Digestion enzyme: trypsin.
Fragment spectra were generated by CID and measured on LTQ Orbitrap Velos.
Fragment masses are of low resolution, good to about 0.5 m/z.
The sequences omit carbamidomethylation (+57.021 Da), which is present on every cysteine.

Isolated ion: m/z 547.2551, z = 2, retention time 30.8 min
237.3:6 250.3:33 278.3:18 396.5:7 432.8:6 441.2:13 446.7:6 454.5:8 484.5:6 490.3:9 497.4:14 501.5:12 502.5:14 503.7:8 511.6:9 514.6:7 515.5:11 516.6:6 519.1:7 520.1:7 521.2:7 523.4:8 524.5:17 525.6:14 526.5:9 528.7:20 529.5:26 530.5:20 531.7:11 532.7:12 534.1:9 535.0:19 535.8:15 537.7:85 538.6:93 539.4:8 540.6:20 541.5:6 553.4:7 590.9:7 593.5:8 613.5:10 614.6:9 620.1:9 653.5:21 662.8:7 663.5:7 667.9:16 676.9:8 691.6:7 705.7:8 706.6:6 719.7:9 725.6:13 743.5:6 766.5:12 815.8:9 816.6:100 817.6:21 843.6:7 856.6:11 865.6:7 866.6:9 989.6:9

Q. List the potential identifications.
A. NYYEQWGK[Label:13C(6)], probability 98%

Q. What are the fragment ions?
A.
| m/z | ion |
|---|---|
| 396.5 | y(3) |
| 524.5 | y(4) |
| 653.5 | y(5) |
| 816.6 | y(6) |
| 490.3 | y(7)^2+ |
| 278.3 | b(2) |
| 441.2 | b(3) |
| 553.4 | b(4)-NH3 |
| 866.6 | b(6)-H2O |
| 250.3 | a(2) |
| 538.6 | precursor-H2O^2+ |
| 817.6 | y(6) isotope |

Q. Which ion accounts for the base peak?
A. m/z 816.6 corresponds to y(6), i.e. the last 6 residues (YEQWGK), charge 1+.

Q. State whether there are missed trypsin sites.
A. No missed sites.